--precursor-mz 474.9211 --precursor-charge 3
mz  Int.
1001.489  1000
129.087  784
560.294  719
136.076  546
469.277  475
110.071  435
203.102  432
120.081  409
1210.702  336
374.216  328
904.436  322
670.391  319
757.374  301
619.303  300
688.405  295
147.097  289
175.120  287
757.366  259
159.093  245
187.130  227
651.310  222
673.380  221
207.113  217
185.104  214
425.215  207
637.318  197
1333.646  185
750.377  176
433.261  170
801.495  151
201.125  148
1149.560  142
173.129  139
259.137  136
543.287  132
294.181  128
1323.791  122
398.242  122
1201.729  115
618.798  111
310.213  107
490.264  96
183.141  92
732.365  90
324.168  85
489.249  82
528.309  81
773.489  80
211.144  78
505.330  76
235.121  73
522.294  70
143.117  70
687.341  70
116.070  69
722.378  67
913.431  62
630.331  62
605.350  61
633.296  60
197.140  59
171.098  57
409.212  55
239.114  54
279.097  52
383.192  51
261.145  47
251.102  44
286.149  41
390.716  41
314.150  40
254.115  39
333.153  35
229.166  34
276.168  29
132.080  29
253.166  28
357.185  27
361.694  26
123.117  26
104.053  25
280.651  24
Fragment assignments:
175.120  y1
374.216  y3
560.294  y4
280.651  y4^2
673.380  y5
324.168  b3
425.215  b4
651.310  b6
750.377  b7
286.149  y2-NH3
357.185  y3-NH3
633.296  b6-H2O
732.365  b7-H2O
110.071  H immonium
159.093  W immonium
Rank 1: SVHTPEVLWAQR (confident, 99%)
Modifications: none
Calculated monoisotopic mass: 1421.7415 Da
Explained intensity: 23%
Bonds covered: 7 of 11
Measured neutral mass: 1421.741 Da

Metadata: Enzyme: trypsin.